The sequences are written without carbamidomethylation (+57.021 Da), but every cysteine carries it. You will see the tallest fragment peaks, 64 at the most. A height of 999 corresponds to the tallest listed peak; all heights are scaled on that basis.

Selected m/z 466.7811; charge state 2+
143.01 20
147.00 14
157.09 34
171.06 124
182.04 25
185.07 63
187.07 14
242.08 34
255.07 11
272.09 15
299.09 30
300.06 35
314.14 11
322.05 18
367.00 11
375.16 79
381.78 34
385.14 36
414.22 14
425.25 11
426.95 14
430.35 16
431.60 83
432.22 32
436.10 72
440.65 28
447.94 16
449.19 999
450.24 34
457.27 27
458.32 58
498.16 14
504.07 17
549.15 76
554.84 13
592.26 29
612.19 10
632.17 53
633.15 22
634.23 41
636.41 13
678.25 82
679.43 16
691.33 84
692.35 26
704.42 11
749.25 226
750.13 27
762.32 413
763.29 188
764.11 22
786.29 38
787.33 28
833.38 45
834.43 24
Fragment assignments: {"y1": 147.00, "y5": 634.23, "y6": 691.33, "y7": 762.32, "y7^2": 381.78, "y8": 833.38, "b2": 171.06, "b4": 299.09, "b8": 786.29, "y6 isotope": 692.35, "y7 isotope": 763.29, "y8 isotope": 834.43}
Ranking:
* VAAGFNLIK - good
PTMs: none
Theoretical neutral mass: 931.5491 Da
Precursor error: -1.6 ppm
Share of listed intensity explained: 30%
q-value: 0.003

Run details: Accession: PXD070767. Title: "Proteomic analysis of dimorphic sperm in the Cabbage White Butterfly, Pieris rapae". The sample was prepared from Pieris rapae rapae. Digest: trypsin. The mass spectrometer used was Orbitrap Fusion Lumos, with CID as the fragmentation method. Low-resolution MS/MS; allow 0.5 m/z on fragment masses.